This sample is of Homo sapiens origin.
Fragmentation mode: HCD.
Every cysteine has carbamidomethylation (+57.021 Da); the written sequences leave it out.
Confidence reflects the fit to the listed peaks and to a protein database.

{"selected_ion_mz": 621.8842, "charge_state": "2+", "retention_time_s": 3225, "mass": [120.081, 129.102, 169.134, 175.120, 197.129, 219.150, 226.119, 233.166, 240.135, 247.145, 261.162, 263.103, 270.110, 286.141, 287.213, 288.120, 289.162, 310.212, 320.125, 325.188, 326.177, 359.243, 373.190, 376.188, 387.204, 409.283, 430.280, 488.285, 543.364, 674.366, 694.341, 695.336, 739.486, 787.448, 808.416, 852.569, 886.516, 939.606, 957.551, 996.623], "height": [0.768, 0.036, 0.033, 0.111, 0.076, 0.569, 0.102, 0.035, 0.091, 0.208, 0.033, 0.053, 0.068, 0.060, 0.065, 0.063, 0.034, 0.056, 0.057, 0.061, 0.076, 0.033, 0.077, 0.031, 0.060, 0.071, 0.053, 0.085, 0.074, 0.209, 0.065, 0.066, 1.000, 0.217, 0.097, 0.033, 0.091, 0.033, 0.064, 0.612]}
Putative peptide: FVGSLPVIVVGR [99%]
Calculated monoisotopic mass: 1241.7496 Da | Mass error: +3.4 ppm | Source protein: Lysophospholipid acyltransferase LPCAT4 (LPCAT4, Q643R3) | Position in protein: 306-317 | Species: Homo sapiens
Assignments: 120.081 = F immonium | 169.134 = int(PV-CO) | 175.120 = y1 | 197.129 = int(PV) | 219.150 = a2 | 247.145 = b2 | 310.212 = int(LPV) | 373.190 = b4-H2O | 409.283 = int(PVIV) | 430.280 = y4 | 543.364 = y5 | 739.486 = y7 | 852.569 = y8 | 939.606 = y9 | 996.623 = y10